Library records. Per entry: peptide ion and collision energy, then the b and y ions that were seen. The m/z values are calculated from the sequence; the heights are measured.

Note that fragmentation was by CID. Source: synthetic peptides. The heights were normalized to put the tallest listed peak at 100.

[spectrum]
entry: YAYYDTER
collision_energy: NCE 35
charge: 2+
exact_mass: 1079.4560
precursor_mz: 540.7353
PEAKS
ion 235.108: 28 b2
ion 398.171: 16 b3
ion 405.209: 5 y3
ion 423.685: 16 y6^2+
ion 520.236: 18 y4
ion 561.234: 3 b4
ion 676.261: 3 b5
ion 683.299: 42 y5
ion 846.363: 100 y6
ion 917.400: 7 y7

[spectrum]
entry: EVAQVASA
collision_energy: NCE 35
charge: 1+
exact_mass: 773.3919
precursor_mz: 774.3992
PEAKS
ion 300.155: 6 b3
ion 347.193: 1 y4
ion 428.214: 44 b4
ion 527.282: 79 b5
ion 598.320: 100 b6
ion 685.352: 96 b7

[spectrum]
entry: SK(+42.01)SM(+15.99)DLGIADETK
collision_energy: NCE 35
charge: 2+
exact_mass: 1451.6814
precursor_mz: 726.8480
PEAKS
ion 248.160: 11 y2
ion 258.145: 23 b2
ion 345.177: 12 b3
ion 360.665: 3 b6^2+
ion 367.190: 4 y7^2+
ion 377.203: 15 y3
ion 389.176: 2 b7^2+
ion 423.732: 4 y8^2+
ion 445.718: 3 b8^2+
ion 492.212: 30 b4
ion 538.750: 3 b10^2+
ion 554.763: 2 y10^2+
ion 563.267: 84 y5
ion 598.279: 6 y11^2+
ion 603.271: 4 b11^2+
ion 607.239: 15 b5
ion 653.795: 6 b12^2+
ion 676.351: 19 y6
ion 683.332: 17 y12^2+
ion 720.323: 3 b6
ion 733.373: 45 y7
ion 777.345: 9 b7
ion 846.457: 25 y8
ion 890.429: 31 b8
ion 961.466: 33 b9
ion 1076.493: 7 b10
ion 1108.519: 15 y10
ion 1195.551: 100 y11
ion 1205.535: 9 b11
ion 1306.583: 7 b12

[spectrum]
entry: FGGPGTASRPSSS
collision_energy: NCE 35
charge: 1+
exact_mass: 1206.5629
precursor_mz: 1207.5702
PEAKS
ion 377.167: 3 y4
ion 416.193: 3 b5
ion 533.268: 6 y5
ion 588.278: 2 b7
ion 620.300: 9 y6
ion 691.337: 10 y7
ion 792.385: 6 y8
ion 831.411: 100 b9
ion 849.406: 7 y9
ion 928.464: 5 b10
ion 946.459: 30 y10
ion 1003.480: 40 y11
ion 1015.496: 12 b11
ion 1060.502: 10 y12
ion 1102.528: 73 b12

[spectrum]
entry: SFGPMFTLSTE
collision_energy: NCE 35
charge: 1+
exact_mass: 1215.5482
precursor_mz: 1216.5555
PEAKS
ion 449.224: 5 y4
ion 520.222: 5 b5
ion 550.272: 7 y5
ion 667.291: 21 b6
ion 697.340: 3 y6
ion 768.339: 27 b7
ion 828.381: 2 y7
ion 881.423: 100 b8
ion 968.455: 34 b9
ion 982.455: 2 y9
ion 1069.502: 74 b10
ion 1129.523: 5 y10

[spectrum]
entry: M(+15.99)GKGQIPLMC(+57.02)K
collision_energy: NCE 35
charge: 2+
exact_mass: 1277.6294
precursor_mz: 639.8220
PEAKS
ion 205.064: 2 b2
ion 307.143: 26 y2
ion 333.159: 8 b3
ion 364.692: 2 b7^2+
ion 390.181: 3 b4
ion 421.234: 1 b8^2+
ion 438.184: 21 y3
ion 486.754: 3 b9^2+
ion 518.239: 11 b5
ion 537.794: 28 y9^2+
ion 551.268: 8 y4
ion 566.769: 7 b10^2+
ion 631.323: 100 b6
ion 648.321: 98 y5
ion 728.376: 3 b7
ion 761.405: 19 y6
ion 841.460: 14 b8
ion 889.463: 7 y7
ion 946.485: 55 y8
ion 972.501: 27 b9
ion 1074.580: 2 y9
ion 1131.601: 7 y10
ion 1132.531: 9 b10

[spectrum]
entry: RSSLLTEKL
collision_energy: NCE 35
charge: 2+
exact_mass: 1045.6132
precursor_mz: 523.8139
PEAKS
ion 222.632: 3 b4^2+
ion 260.197: 14 y2
ion 358.731: 4 y6^2+
ion 389.239: 4 y3
ion 444.257: 8 b4
ion 445.763: 2 y8^2+
ion 458.267: 8 b8^2+
ion 490.287: 7 y4
ion 557.341: 32 b5
ion 603.371: 2 y5
ion 658.388: 31 b6
ion 787.431: 100 b7
ion 915.526: 9 b8

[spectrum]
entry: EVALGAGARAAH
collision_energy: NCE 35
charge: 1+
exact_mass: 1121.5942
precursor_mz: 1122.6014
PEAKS
ion 582.311: 3 y6
ion 598.320: 3 b7
ion 653.348: 3 y7
ion 669.357: 5 b8
ion 710.369: 7 y8
ion 823.453: 6 y9
ion 825.458: 36 b9
ion 894.490: 4 y10
ion 896.495: 12 b10
ion 967.532: 100 b11
ion 993.559: 59 y11

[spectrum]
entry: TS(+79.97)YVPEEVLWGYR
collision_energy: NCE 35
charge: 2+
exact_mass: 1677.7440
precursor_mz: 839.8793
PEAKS
ion 338.182: 2 y2
ion 395.204: 9 y3
ion 432.117: 2 b3
ion 531.185: 15 b4
ion 574.790: 10 y9^2+
ion 581.283: 11 y4
ion 624.325: 2 y10^2+
ion 694.367: 10 y5
ion 705.856: 3 y11^2+
ion 757.280: 2 b6
ion 789.355: 3 y12^2+
ion 793.436: 6 y6
ion 886.323: 1 b7
ion 922.478: 2 y7
ion 985.391: 1 b8
ion 1051.521: 2 y8
ion 1148.573: 100 y9
ion 1247.642: 3 y10
ion 1284.555: 2 b10

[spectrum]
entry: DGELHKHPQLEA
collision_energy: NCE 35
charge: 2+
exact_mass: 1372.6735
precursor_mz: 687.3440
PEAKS
ion 302.098: 6 b3
ion 332.182: 3 y3
ion 340.672: 2 b6^2+
ion 409.201: 2 b7^2+
ion 415.182: 4 b4
ion 457.728: 5 b8^2+
ion 460.240: 3 y4
ion 480.257: 12 y8^2+
ion 521.757: 13 b9^2+
ion 536.799: 7 y9^2+
ion 552.241: 17 b5
ion 557.293: 40 y5
ion 578.299: 41 b10^2+
ion 601.320: 4 y10^2+
ion 629.831: 71 y11^2+
ion 642.820: 100 b11^2+
ion 680.336: 13 b6
ion 694.352: 6 y6
ion 817.395: 3 b7
ion 822.447: 15 y7
ion 914.448: 2 b8
ion 959.506: 12 y8
ion 1042.506: 5 b9
ion 1072.590: 1 y9
ion 1155.591: 2 b10

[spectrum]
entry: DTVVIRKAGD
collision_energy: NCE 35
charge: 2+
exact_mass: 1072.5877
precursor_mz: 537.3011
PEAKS
ion 191.066: 2 y2
ion 217.082: 6 b2
ion 262.103: 3 y3
ion 316.150: 12 b3
ion 330.195: 2 y6^2+
ion 379.730: 28 y7^2+
ion 390.198: 8 y4
ion 406.753: 3 b7^2+
ion 415.219: 11 b4
ion 429.264: 53 y8^2+
ion 442.272: 25 b8^2+
ion 470.782: 62 b9^2+
ion 479.788: 100 y9^2+
ion 528.303: 98 b5
ion 546.299: 19 y5
ion 659.383: 39 y6
ion 684.404: 7 b6
ion 758.452: 45 y7
ion 812.499: 14 b7
ion 857.520: 11 y8
ion 883.536: 1 b8
ion 940.557: 1 b9